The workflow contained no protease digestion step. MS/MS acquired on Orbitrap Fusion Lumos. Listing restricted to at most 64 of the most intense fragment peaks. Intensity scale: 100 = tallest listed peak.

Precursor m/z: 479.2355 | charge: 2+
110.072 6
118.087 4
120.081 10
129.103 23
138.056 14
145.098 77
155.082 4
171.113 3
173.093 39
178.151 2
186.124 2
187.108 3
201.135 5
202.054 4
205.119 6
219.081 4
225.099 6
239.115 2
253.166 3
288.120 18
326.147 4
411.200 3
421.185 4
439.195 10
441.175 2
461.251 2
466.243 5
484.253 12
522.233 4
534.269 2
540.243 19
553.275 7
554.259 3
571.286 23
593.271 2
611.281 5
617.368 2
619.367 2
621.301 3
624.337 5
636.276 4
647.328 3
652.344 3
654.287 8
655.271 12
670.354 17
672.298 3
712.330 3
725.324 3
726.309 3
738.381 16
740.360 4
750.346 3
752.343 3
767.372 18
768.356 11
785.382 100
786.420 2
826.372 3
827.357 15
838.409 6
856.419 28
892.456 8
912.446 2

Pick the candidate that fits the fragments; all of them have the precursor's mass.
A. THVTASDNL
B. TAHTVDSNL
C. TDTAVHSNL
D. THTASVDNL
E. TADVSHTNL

Answer: E
Count of matched b and y ions: 4 for A, 6 for B, 3 for C, 5 for D and 10 for E.

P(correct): 99%
Interpreted peaks:
mz,ion
484.253,y4
571.286,y5
670.354,y6
785.382,y7
856.419,y8
173.093,b2
288.120,b3
611.281,b6
712.330,b7
826.372,b8
466.243,y4-18
553.275,y5-18
554.259,y5-17
652.344,y6-18
767.372,y7-18
768.356,y7-17
838.409,y8-18
155.082,b2-18
593.271,b6-18
145.098,a2
187.108,internal-VS
225.099,internal-SH
239.115,internal-HT
326.147,internal-SHT
439.195,internal-DVSH
110.072,immonium H